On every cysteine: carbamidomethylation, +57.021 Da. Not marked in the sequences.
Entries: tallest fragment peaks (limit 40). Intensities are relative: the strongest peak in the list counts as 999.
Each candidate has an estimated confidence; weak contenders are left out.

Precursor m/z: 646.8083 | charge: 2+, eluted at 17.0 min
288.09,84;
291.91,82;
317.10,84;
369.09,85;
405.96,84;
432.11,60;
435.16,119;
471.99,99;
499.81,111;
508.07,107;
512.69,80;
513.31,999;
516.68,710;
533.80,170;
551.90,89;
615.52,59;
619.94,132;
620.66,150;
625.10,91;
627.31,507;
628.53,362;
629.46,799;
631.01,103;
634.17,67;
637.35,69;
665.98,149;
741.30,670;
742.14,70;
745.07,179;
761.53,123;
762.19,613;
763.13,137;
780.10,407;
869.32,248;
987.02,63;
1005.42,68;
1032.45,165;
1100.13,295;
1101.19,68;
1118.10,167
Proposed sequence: EMYQNNPQLR
Posterior probability: 99%
Modified residues: none; Share of listed intensity explained: 57%; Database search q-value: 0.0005; Protein's organism: Trichococcus patagoniensis; Neutral mass: 1291.602 Da; Residues whose order the peaks leave open: E1-M2, P7-Q8, L9-R10
Fragment matches: 288.09: y2, 405.96: b3-H2O, 435.16: y7(2+), 513.31: y4, 516.68: y8(2+), 551.90: b4, 627.31: y5, 665.98: b5, 741.30: y6, 742.14: y6 isotope, 762.19: b6-H2O, 780.10: b6, 869.32: y7, 1005.42: b8, 1032.45: y8

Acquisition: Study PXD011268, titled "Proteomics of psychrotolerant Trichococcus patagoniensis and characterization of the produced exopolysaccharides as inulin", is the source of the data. Source organism: Trichococcus patagoniensis. Sample conditions: strain: DSM 18806T; material: cells; treatment: growth at 30 °C; extract: French press lysate, in-gel tryptic digest; fraction: gel slice c. Proteins were subjected to digestion with trypsin. Run on LTQ Orbitrap, fragmented with CID. Fragment tolerance: 0.5 m/z.